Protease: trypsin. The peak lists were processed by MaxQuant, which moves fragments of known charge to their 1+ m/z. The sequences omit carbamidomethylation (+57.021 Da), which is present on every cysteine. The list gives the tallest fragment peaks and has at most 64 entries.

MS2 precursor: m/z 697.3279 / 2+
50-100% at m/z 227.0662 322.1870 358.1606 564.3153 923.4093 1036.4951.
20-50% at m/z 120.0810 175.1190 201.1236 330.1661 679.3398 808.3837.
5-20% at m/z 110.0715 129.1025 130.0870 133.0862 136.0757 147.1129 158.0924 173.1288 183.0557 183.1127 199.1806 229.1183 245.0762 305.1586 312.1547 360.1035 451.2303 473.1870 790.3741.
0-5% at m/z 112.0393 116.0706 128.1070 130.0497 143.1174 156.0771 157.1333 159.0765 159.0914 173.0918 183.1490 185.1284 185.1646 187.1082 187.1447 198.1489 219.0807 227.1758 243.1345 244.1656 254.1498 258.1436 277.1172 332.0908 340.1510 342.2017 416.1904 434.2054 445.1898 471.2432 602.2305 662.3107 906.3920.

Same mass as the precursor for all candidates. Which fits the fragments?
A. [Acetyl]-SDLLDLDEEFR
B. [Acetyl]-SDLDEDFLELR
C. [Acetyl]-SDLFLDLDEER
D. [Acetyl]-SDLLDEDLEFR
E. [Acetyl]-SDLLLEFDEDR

(D)

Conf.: 0.99
Annotated peaks: 120.0810 -> imm. F, 130.0497 -> b1, 158.0924 -> y1-NH3, 175.1190 -> y1, 199.1806 -> int(LL-CO), 201.1236 -> int(DL-CO), 227.0662 -> b2-H2O, 227.1758 -> int(LL), 229.1183 -> int(DL), 243.1345 -> int(LE), 245.0762 -> b2, 277.1172 -> int(EF), 305.1586 -> y2-NH3, 322.1870 -> y2, 330.1661 -> a3, 340.1510 -> b3-H2O, 342.2017 -> int(DLL), 358.1606 -> b3, 360.1035 -> int(DED), 434.2054 -> y3-NH3, 451.2303 -> y3, 471.2432 -> b4, 473.1870 -> int(LDED), 564.3153 -> y4, 662.3107 -> y5-NH3, 679.3398 -> y5, 790.3741 -> y6-H2O, 808.3837 -> y6, 923.4093 -> y7, 1036.4951 -> y8